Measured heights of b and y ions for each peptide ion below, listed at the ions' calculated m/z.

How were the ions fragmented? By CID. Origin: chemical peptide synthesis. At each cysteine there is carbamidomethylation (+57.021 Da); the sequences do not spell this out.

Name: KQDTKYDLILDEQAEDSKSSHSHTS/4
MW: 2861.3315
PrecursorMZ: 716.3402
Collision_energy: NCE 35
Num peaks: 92
201.115 1 b_5+++
207.098 1 y_2
216.098 1 y_4++
219.098 1 y_6+++
237.121 1 b_4++
248.109 1 y_7+++
255.469 1 b_6+++
257.161 1 b_2
301.169 1 b_5++
328.143 1 y_6++
331.506 1 b_8+++
344.156 3 y_3
358.160 2 y_10+++
369.201 1 b_9+++
371.659 1 y_7++
372.188 6 b_3
382.701 1 b_6++
401.174 1 y_11+++
431.188 6 y_4
435.707 1 y_8++
440.214 9 b_7++
445.238 1 b_11+++
467.539 1 y_13+++
473.235 5 b_4
479.223 14 y_9++
488.252 4 b_12+++
496.756 11 b_8++
510.554 1 y_14+++
530.939 6 b_13+++
536.736 5 y_10++
553.298 11 b_9++
568.247 3 y_5
586.591 4 y_16+++
597.632 1 b_15+++
601.258 16 y_11++
601.330 16 b_5
609.840 19 b_10++
624.285 4 y_17+++
635.974 3 b_16+++
636.776 9 y_12++
655.279 7 y_6
664.985 13 b_17+++
667.354 15 b_11++
700.322 3 y_19+++
700.805 7 y_13++
707.683 6 b_18+++
731.875 3 b_12++
736.694 3 b_19+++
742.311 8 y_7
764.394 4 b_6
765.327 18 y_14++
765.704 18 b_20+++
795.904 9 b_13++
797.375 4 y_21+++
822.840 60 y_15++
831.423 26 b_14++
840.401 6 b_22+++
869.400 9 y_23+++
870.406 43 y_8
879.382 100 y_16++
879.421 100 b_7
895.944 4 b_15++
912.086 13 y_24+++
935.924 31 y_17++
953.457 19 b_16++
957.438 9 y_9
992.466 23 y_18++
992.505 23 b_8
996.973 2 b_17++
1049.980 5 y_19++
1061.021 2 b_18++
1072.465 3 y_10
1104.537 1 b_19++
1105.589 5 b_9
1131.511 5 y_20++
1195.559 1 y_21++
1201.508 3 y_11
1216.582 1 b_21++
1218.673 1 b_10
1246.083 1 y_22++
1272.545 1 y_12
1303.596 1 y_23++
1328.628 1 b_23++
1333.700 1 b_11
1367.626 1 y_24++
1400.604 1 y_13
1462.742 1 b_12
1529.646 1 y_14
1590.801 1 b_13
1644.673 1 y_15
1757.757 1 y_16
1790.881 1 b_15

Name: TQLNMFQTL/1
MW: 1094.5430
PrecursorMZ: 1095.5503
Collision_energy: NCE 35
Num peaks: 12
343.198 3 b_3
361.208 2 y_3
457.241 5 b_4
508.277 6 y_4
588.281 25 b_5
639.317 7 y_5
735.349 63 b_6
753.360 11 y_6
863.408 66 b_7
866.444 29 y_7
964.456 100 b_8
994.503 1 y_8

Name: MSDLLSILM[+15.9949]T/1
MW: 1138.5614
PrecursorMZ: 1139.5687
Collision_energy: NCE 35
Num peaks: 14
334.107 4 b_3
380.185 13 y_3
447.191 8 b_4
493.269 7 y_4
560.275 19 b_5
580.301 50 y_5
647.307 19 b_6
693.385 11 y_6
760.391 65 b_7
806.469 7 y_7
873.475 61 b_8
921.496 5 y_8
1008.528 4 y_9
1020.510 100 b_9

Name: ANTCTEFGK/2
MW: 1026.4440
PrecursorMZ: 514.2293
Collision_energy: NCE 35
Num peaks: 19
147.113 3 y_1
186.087 28 b_2
204.134 14 y_2
287.135 15 b_3
291.150 1 y_5++
351.203 28 y_3
371.165 1 y_6++
421.689 35 y_7++
447.166 7 b_4
478.711 18 y_8++
480.245 11 y_4
548.213 2 b_5
581.293 25 y_5
677.256 10 b_6
741.324 46 y_6
824.324 23 b_7
842.371 100 y_7
881.346 24 b_8
956.414 1 y_8

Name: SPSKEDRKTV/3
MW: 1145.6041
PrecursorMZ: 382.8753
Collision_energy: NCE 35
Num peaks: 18
118.086 1 y_1
185.092 14 b_2
219.134 4 y_2
252.169 61 y_4++
272.124 2 b_3
309.682 100 y_5++
322.648 2 b_6++
400.698 44 b_7++
438.251 16 y_7++
464.746 28 b_8++
481.767 100 y_8++
503.330 6 y_4
515.270 30 b_9++
529.262 21 b_5
530.293 48 y_9++
618.357 2 y_5
644.289 14 b_6
747.400 1 y_6